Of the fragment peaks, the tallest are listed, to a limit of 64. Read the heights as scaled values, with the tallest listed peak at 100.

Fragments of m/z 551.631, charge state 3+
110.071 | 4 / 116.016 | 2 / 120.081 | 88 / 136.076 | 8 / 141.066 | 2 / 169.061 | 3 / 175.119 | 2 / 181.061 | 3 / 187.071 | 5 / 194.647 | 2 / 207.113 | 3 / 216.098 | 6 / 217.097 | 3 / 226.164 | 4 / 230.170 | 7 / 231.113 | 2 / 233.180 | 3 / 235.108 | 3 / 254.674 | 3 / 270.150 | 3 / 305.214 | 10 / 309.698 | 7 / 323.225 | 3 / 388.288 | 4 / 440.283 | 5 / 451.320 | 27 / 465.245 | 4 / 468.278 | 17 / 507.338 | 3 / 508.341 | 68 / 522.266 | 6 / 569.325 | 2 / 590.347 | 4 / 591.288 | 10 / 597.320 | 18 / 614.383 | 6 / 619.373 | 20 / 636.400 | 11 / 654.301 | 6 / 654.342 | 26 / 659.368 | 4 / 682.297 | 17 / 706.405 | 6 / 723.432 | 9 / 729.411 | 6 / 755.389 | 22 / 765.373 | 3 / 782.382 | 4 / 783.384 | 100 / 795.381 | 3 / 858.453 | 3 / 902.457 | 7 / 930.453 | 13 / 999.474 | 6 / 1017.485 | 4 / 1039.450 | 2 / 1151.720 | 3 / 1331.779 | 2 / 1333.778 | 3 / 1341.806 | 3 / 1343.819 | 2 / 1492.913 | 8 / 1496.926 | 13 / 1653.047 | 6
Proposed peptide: [TMTpro]-YEGEFSQGK[TMTpro]
Posterior probability: 0.99
Close rivals: none close
Mods: a TMTpro tag on the N-terminus and a TMTpro tag on K9 | Intensity explained: 76% | Cleavages seen: 8 of 8 | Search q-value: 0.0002 | From protein: MORN repeat-containing protein 4 (Morn4, Q5BJS9) | Measured neutral mass: 1651.871 Da | Residues whose order the peaks leave open: none
Peak labels:
451.320: y1 +K[TMTpro]
226.164: y1 2+
508.341: y2 +G
254.674: y2 2+
636.400: y3 +Q
723.432: y4 +S
468.278: b1 +[TMTpro]-Y
597.320: b2 +E
654.342: b3 +G
783.384: b4 +E
930.453: b5 +F
1017.485: b6 +S
619.373: y3-NH3
706.405: y4-NH3
765.373: b4-H2O
999.474: b6-H2O
440.283: a1
569.325: a2
755.389: a4
902.457: a5
169.061: internal-EG-H2O
187.071: internal-EG
207.113: internal-FS-CO
216.098: internal-SQ
217.097: internal-FS-H2O
235.108: internal-FS
120.081: imm F
136.076: imm Y
305.214: intact tag

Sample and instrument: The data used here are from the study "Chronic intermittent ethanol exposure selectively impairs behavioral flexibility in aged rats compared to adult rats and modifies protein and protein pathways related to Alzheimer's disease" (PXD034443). Sample source (organism): Rattus norvegicus. Sample conditions: material: hippocampus; time: young adult (8 weeks old at start); tmt mix: ethanol gavage and water gavage rats; fraction: 21. The peptides result from digestion with trypsin. What were the spectra measured on? Q Exactive HF.